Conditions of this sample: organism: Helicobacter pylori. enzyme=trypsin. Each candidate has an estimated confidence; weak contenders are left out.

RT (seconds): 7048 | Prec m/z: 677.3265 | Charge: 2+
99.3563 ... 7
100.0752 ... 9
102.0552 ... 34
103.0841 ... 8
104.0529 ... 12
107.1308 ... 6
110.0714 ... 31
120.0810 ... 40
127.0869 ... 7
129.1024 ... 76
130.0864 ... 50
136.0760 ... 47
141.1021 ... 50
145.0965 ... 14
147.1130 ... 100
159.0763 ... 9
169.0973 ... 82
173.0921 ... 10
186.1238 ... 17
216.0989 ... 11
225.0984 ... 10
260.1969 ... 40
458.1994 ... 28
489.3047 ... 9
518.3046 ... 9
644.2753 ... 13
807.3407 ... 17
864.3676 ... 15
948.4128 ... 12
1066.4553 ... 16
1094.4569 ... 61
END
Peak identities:
- y1 +K, 147.1130
- y2 +L, 260.1969
- b3 +[Carbamidomethyl]-RED, 458.1994
- b4 +W, 644.2753
- b5 +Y, 807.3407
- b6 +G, 864.3676
- b8 +TE, 1094.4569
- y1-H2O, 129.1024
- y1-NH3, 130.0864
- a8, 1066.4553
- GT internal, 159.0763
- immonium E, 102.0552
- immonium Y, 136.0760
What it could be:
#1 [Carbamidomethyl]-REDWYGTELK	very low, 35%
#2 RE[Carbamidomethyl]DWYGTELK	very low, 20%
#3 RED[Carbamidomethyl]WYGTELK	very low, 15%
#4 anything else	very low, 30%
These differ only in where the modification sits.